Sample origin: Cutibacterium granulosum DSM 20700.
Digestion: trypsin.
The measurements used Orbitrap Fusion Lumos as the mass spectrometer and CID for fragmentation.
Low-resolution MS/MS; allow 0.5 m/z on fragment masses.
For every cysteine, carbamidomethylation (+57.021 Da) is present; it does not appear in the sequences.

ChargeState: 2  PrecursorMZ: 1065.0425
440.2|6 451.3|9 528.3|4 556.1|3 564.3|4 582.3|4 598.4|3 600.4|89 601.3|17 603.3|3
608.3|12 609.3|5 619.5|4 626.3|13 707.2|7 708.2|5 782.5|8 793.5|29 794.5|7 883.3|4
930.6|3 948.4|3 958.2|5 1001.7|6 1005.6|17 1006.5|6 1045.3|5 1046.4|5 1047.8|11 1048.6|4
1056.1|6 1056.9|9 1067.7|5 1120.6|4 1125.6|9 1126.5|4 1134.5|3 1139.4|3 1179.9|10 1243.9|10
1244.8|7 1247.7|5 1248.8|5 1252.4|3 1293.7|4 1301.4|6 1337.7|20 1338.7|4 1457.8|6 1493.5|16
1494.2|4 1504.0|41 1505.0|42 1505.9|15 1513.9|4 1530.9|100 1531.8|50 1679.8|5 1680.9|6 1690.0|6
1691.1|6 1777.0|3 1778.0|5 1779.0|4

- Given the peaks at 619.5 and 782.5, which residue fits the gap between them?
  Measured gap 163.0 versus residue mass 163.1: a match to tyrosine (Y).

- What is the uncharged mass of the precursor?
  It comes to 2128.070 Da, via (m/z − 1.00728) × 2.

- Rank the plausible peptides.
  TNHSWPLNIGQVYTTLER
Assignment confidence: 0.99
Also possible: -

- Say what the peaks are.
  619.5 → y5
782.5 → y6
1179.9 → y10
1293.7 → y11
1504.0 → y13
1690.0 → y14
1777.0 → y15
440.2 → b4
626.3 → b5
1120.6 → b10
1248.8 → b11
1005.6 → y17-H2O^2
608.3 → b5-H2O
598.4 → a5
1056.1 → parent-H2O^2
1505.0 → y13 M+1
1691.1 → y14 M+1

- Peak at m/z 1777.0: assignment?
  What appears at m/z 1777.0 is y15, namely the last 15 residues (SWPLNIGQVYTTLER), charge 1+.

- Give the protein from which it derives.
  Transcriptional regulator (H641_04037, U1FBZ4), residues 29 to 46.

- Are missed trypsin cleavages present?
  No missed cleavages.

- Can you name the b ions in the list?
  b4, b5, b10 and b11.